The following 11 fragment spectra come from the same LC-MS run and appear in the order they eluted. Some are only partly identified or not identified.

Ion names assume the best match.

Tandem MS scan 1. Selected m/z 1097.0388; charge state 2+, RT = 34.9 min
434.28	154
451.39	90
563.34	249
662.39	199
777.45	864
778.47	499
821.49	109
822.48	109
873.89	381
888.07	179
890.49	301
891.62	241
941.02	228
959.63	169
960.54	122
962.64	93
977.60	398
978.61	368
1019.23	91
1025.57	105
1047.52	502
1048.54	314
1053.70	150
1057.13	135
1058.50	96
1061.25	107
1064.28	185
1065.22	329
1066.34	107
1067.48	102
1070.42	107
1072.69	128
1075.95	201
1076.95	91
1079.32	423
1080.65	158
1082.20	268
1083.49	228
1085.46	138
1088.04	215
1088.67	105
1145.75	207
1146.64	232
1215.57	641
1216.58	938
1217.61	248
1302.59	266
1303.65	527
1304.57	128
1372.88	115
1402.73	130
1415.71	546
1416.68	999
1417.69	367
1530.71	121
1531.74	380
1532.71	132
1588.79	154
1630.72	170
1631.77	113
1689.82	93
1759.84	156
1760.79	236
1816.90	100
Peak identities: b1 434.28, b2 563.34, b3 662.39, b4 777.45, b4 isotope 778.47, y7 821.49, b5 890.49, b6-H2O 959.63, b6-H2O isotope 960.54, b6 977.60, y9 1047.52, y9 isotope 1048.54, b8 1145.75, y11 1215.57, y12 1302.59, y13 1415.71, y14 1530.71
Potential peptides:
1) (tmtpro)-EEVDLSPAPESEVEAMR as its M+1 isotope (99%)
Elemental formula: C86[13C]7H151N21[15N]2O35S; Backbone bonds with an ion: 8 of 16; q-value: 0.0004

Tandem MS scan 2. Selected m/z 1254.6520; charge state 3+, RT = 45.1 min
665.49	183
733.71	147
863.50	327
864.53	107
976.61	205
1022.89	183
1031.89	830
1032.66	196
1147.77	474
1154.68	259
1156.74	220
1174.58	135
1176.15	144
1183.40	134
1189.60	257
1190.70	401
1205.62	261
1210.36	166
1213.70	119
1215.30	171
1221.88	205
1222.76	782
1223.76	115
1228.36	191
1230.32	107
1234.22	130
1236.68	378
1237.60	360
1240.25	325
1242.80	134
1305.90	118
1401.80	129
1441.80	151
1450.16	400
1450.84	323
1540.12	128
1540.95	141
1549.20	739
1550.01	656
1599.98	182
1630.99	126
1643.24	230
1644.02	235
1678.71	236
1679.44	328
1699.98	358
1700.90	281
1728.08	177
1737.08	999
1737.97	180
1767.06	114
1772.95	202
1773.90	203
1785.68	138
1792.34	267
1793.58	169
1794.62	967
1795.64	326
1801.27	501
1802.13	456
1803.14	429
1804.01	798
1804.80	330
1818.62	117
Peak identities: b4 665.49, y13 2+ 733.71, b6 863.50, b6 isotope 864.53, y19 2+ 1031.89, b22-H2O 2+ 1190.70, y23 2+ 1210.36, y27 2+ 1401.80, y28 2+ 1450.16, y30 2+ 1549.20, y31 2+ 1599.98, b30 2+ 1630.99, y32 2+ 1643.24, y33 2+ 1678.71, b15 1699.98, b15 isotope 1700.90, b32-H2O 2+ 1728.08, b32 2+ 1737.08, y16 1767.06, b33-H2O 2+ 1785.68, b33 2+ 1794.62
Potential peptides:
1) (tmtpro)-TASTPTPPQTGGGLEPQAN(deam)GETPQVAVIVRPDDR (30%)
2) (tmtpro)-TASTPTPPQTGGGLEPQANGETPQ(deam)VAVIVRPDDR (20%)
3) (tmtpro)-TASTPTPPQTGGGLEPQ(deam)ANGETPQVAVIVRPDDR (10%)
The peaks do not settle the modification site.

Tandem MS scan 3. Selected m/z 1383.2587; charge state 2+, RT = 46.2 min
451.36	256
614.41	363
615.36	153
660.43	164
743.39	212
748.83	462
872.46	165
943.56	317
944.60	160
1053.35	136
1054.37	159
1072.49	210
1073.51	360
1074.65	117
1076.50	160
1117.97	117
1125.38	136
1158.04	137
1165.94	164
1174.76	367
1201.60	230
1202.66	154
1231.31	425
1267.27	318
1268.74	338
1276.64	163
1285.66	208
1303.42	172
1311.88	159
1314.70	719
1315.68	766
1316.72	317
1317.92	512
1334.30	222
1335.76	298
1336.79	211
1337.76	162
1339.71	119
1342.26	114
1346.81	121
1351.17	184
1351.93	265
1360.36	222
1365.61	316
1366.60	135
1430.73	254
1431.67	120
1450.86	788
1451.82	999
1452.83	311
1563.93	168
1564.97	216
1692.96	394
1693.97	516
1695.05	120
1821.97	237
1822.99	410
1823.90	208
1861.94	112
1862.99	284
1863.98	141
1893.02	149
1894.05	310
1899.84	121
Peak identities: y1 451.36, y2 614.41, y2 isotope 615.36, b3 660.43, y3 743.39, y4 872.46, y5 943.56, y5 isotope 944.60, y12 2+ 1053.35, y6 1072.49, y7 1201.60, y7 isotope 1202.66, y8 1314.70, b6-H2O 1317.92, b6 1335.76, b6 isotope 1336.79, b7 1450.86, b8 1563.93, b9 1692.96, b9 isotope 1693.97, b10 1821.97, y10 1861.94, b11 1893.02
Potential peptides:
1) (tmtpro)-ILENEK(tmtpro)DLEEAEEYK(tmtpro) as its M+1 isotope (90%)
2) (tmtpro)-ILEN(deam)EK(tmtpro)DLEEAEEYK(tmtpro) (5%)
Either deamidation, or the instrument picked a heavier isotope.
Elemental formula: C104[13C]21H201N21[15N]6O41; Backbone bonds with an ion: 11 of 14; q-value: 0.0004

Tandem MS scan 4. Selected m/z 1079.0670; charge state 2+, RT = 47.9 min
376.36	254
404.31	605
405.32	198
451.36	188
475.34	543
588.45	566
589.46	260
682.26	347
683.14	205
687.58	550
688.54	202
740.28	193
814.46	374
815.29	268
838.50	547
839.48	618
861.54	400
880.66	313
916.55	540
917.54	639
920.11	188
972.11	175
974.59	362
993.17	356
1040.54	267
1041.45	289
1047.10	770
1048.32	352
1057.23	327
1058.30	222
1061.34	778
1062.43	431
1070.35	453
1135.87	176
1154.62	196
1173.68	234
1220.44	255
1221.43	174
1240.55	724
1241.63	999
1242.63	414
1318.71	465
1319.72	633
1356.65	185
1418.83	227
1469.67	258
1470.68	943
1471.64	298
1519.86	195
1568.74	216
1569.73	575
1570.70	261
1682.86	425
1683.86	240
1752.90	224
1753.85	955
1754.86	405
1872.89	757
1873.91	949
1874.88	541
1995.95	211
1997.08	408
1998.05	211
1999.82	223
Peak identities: -
Potential peptides: no peptide assigned

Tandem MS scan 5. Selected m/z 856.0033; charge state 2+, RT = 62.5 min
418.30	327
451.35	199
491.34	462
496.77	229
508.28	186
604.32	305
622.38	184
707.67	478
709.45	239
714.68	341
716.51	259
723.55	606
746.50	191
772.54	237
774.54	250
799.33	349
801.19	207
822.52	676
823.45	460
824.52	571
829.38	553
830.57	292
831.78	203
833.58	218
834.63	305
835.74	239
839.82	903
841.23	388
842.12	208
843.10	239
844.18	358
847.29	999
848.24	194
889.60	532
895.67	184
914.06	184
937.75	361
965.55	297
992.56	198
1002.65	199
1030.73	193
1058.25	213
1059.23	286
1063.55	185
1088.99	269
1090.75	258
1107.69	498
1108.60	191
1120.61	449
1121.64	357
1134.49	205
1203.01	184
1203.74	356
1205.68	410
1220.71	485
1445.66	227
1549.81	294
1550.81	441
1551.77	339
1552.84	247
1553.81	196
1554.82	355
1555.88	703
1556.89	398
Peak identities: y1 451.35, b1 491.34, y2 508.28, b2 604.32, y3 622.38, y4 709.45, a4 746.50, b4 774.54, y5 822.52, y5 isotope 823.45, precursor-H2O 2+ 847.29, b5 889.60, y6 937.75, b6 1002.65, y8-NH3 1090.75, y8 1107.69, y8 isotope 1108.60, b8 1203.74, y9 1220.71
Potential peptides:
1) (tmtpro)-WIGLDLSNGK(tmtpro) (99%)
Elemental formula: C66[13C]14H129N15[15N]4O21; Backbone bonds with an ion: 8 of 9; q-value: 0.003

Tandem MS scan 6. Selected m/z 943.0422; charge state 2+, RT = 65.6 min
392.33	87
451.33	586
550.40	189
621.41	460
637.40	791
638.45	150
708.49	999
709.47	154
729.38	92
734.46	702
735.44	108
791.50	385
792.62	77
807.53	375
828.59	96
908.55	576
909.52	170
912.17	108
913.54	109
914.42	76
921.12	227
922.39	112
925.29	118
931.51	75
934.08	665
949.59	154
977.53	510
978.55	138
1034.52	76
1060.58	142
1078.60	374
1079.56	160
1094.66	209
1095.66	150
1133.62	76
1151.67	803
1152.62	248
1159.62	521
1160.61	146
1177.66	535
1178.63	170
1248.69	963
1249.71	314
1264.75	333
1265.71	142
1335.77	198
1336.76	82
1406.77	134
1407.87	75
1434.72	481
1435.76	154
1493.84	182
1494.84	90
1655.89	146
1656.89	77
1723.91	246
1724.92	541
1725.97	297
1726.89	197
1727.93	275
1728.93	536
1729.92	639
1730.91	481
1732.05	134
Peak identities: b1 392.33, y1 451.33, b3 550.40, b4 621.41, y2 637.40, y2 isotope 638.45, y3 708.49, y3 isotope 709.47, b5 734.46, b5 isotope 735.44, b6 791.50, b6 isotope 792.62, y4 807.53, y5 908.55, y5 isotope 909.52, precursor-H2O 2+ 934.08, a7 949.59, b7 977.53, b7 isotope 978.55, b8-H2O 1060.58, b8 1078.60, b8 isotope 1079.56, y6 1094.66, y6 isotope 1095.66, y7-H2O 1133.62, y7 1151.67, y7 isotope 1152.62, b9-H2O 1159.62, b9-H2O isotope 1160.61, b9 1177.66, b9 isotope 1178.63, b10 1248.69, b10 isotope 1249.71, y8 1264.75, y8 isotope 1265.71, y9 1335.77, y9 isotope 1336.76, a11 1406.77, b11 1434.72, b11 isotope 1435.76, y11 1493.84, y11 isotope 1494.84
Potential peptides:
1) (tmtpro)-SGTALGWTVAWK(tmtpro) (99%)
Elemental formula: C76[13C]14H139N17[15N]4O22; Backbone bonds with an ion: 10 of 11; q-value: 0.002

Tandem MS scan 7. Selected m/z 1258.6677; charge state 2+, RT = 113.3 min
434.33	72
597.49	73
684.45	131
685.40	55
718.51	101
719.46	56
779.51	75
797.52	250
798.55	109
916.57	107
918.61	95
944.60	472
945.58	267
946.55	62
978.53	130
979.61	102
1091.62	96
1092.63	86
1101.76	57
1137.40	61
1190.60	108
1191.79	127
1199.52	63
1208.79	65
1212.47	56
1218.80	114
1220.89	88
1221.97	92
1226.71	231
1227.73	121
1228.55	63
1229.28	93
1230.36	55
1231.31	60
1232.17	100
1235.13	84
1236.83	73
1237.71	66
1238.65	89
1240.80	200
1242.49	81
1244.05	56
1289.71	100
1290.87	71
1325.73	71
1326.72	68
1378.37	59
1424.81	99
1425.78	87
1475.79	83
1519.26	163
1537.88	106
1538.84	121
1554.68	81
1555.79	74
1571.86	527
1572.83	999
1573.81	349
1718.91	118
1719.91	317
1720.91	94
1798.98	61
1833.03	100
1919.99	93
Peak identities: b2 597.49, b3 684.45, b3 isotope 685.40, y7 718.51, y7 isotope 719.46, b4-H2O 779.51, b4 797.52, b4 isotope 798.55, a5 916.57, b5 944.60, b5 isotope 945.58, y9 978.53, y9 isotope 979.61, y10 1091.62, y11 1190.60, b8 1227.73, b8 isotope 1228.55, y12 1289.71, y12 isotope 1290.87, b9 1326.72, y14 1475.79, b11 1538.84, y15 1572.83, y15 isotope 1573.81, y16 1719.91, y16 isotope 1720.91, b13 1798.98, y17 1833.03, y18 1919.99
Potential peptides:
1) (tmtpro)-EYSLFPGQ(deam)VVIMEGINTTGR (80%)
2) (tmtpro)-EYSLFPGQVVIMEGINTTGR as its M+1 isotope (5%)
Either deamidation, or the instrument picked a heavier isotope.

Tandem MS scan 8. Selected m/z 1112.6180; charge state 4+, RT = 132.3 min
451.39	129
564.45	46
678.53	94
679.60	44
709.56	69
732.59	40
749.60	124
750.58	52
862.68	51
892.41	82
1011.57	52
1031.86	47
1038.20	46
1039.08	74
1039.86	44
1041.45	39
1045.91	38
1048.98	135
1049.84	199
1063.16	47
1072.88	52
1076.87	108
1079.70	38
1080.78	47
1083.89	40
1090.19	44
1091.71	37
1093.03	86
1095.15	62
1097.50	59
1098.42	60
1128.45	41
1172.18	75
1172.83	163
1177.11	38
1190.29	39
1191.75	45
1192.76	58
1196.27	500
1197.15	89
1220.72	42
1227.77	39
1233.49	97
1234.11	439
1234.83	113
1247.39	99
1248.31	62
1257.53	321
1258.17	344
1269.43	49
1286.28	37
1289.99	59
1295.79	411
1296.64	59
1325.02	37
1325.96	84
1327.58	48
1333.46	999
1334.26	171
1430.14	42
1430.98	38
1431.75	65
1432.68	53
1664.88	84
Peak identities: y1 451.39, y2 564.45, y3 678.53, y3 isotope 679.60, a1 709.56, y4-NH3 732.59, y4 749.60, y4 isotope 750.58, y5 862.68, y7 or b11 2+ 1048.98, y9 1220.72, b26 3+ 1233.49, y22 2+ 1333.46, b22 2+ 1664.88
Potential peptides:
1) (tmtpro)-K(tmtpro)K(tmtpro)EPVGDDESVPENVLSFDDLTADALANLK(tmtpro) as its M+1 isotope (55%)
2) (tmtpro)-K(tmtpro)K(tmtpro)EPVGDDESVPEN(deam)VLSFDDLTADALANLK(tmtpro) (15%)
Either deamidation, or the instrument picked a heavier isotope.

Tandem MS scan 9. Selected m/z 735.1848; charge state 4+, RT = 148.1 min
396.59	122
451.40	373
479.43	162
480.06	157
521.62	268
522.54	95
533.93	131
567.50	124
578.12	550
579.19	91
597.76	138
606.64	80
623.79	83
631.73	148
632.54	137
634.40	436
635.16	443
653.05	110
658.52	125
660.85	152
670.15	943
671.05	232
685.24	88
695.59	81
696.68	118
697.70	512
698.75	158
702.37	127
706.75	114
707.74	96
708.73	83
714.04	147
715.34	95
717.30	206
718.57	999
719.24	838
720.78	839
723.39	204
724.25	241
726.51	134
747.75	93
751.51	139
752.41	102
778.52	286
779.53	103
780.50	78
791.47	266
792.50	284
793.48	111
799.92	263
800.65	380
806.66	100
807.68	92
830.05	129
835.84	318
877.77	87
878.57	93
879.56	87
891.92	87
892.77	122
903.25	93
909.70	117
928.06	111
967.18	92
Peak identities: y1 451.40, b3 or b8 2+ 634.40, b9 2+ 670.15, y7 2+ 718.57, b10 2+ 751.51, y4 778.52, y4 isotope 779.53, y8 2+ or b11 2+ 799.92, y9 2+ 835.84, b5 878.57
Potential peptides:
1) (tmtpro)-IDTLMYLLAYPQK(tmtpro)PMVK(tmtpro) as its M+1 isotope (95%)
Elemental formula: C119[13C]21H229N23[15N]6O33S2; Backbone bonds with an ion: 6 of 16; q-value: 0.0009

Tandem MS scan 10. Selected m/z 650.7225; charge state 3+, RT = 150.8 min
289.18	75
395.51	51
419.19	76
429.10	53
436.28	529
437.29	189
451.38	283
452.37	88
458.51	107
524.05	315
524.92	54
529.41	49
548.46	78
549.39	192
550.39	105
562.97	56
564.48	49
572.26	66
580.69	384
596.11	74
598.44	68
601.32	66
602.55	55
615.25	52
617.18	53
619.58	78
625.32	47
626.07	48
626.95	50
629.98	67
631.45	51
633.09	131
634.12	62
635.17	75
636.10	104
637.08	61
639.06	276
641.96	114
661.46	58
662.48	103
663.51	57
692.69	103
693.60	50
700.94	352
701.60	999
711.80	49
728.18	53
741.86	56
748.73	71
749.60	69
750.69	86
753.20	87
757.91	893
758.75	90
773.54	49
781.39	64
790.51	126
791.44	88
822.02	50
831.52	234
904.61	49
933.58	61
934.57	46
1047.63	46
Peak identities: y2 289.18, y3 436.28, y3 isotope 437.29, b7-H2O 2+ 458.51, b8 2+ 524.05, y4 549.39, b9 2+ 580.69, y11 2+ 631.45, y5 662.48, y5 isotope 663.51, b11 2+ 700.94, b12 2+ 757.91, y6 790.51, b7 933.58, b7 isotope 934.57
Potential peptides:
1) (tmtpro)-VLGNTSGLLQLLFNR as its M+1 isotope (60%)
2) (tmtpro)-VLGN(deam)TSGLLQLLFNR (35%)
Either deamidation, or the instrument picked a heavier isotope.

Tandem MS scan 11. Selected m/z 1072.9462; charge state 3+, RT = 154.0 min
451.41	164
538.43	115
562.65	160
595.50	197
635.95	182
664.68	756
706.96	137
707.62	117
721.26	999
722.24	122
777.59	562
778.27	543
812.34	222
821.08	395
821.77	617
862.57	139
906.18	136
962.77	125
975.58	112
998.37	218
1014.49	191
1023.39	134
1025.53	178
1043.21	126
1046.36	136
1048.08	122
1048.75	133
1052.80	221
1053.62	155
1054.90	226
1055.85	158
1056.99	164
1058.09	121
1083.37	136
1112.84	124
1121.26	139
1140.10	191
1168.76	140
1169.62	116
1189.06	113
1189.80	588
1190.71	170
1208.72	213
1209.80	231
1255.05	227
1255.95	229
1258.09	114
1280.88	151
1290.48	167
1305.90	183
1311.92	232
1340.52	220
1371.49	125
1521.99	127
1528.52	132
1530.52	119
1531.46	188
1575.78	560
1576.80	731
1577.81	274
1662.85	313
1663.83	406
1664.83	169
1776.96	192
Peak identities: b5 2+ 562.65, y10 2+ 595.50, b6 2+ 635.95, b7 2+ 664.68, b8 2+ 721.26, b9 2+ 777.59, b10 2+ 821.08, y7 862.57, y8 975.58, b14 2+ 1014.49, b16 2+ 1121.26, b17-H2O 2+ 1168.76, y10 1189.80, b19-H2O 2+ 1255.95, y14 1575.78, y15 1662.85
Potential peptides:
1) (tmtpro)-K(tmtpro)VSSLFGILSPSSDLTLSSVLWDR as its M+1 isotope (90%)
Elemental formula: C134[13C]14H241N31[15N]4O43; Backbone bonds with an ion: 9 of 23; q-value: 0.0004

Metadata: Sampled organism(s): Homo sapiens. Sample details: strain: HEK293T; material: cultured cells; extract: AHA-labelled newly synthesized proteins, streptavidin enrichment. Digestion: trypsin. Fragmentation: CID; instrument: Orbitrap Fusion Lumos. The fragment scans are low resolution (about ±0.5 m/z).